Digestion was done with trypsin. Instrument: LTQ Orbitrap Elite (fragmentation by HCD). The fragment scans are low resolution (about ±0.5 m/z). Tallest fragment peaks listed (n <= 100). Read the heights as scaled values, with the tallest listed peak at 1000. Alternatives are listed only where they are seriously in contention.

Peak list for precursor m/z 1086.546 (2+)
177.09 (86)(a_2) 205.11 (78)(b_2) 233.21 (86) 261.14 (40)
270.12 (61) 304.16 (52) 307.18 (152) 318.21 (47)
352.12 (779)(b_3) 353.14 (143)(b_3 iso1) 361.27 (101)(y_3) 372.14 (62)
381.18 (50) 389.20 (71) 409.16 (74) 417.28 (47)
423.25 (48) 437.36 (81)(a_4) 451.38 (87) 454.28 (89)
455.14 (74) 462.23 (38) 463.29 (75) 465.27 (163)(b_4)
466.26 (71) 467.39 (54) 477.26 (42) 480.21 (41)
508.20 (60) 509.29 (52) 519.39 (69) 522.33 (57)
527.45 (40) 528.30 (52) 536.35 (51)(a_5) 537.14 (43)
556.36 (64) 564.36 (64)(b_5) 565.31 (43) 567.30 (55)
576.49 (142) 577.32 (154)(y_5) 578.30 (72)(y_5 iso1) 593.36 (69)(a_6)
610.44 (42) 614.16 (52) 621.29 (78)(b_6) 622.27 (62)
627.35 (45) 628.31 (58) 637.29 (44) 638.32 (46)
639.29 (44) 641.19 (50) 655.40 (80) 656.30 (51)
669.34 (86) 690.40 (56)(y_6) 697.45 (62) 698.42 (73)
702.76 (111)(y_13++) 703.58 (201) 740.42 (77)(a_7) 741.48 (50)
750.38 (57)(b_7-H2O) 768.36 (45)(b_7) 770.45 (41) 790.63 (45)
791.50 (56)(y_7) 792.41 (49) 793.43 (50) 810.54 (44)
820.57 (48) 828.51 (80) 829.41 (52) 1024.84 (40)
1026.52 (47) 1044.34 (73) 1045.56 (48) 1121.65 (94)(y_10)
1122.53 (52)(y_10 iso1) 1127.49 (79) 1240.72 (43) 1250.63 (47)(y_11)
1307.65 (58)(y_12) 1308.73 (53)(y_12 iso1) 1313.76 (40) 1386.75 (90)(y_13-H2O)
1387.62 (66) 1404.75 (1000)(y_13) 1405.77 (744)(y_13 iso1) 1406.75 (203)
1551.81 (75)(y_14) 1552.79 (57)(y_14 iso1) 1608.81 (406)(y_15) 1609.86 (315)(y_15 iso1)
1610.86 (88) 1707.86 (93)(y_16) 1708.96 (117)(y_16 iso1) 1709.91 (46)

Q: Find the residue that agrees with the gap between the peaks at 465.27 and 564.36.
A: With a residue mass of 99.07, valine (V) matches the gap of 99.09.

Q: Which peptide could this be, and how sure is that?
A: GFFIVGFPGESNETISETIK (99%)

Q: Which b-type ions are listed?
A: b2, b3, b4, b5, b6 and b7.

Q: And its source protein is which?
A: Radical SAM domain protein (Ccel_2351, B8I5E9, Ruminiclostridium cellulolyticum), residues 316 to 335.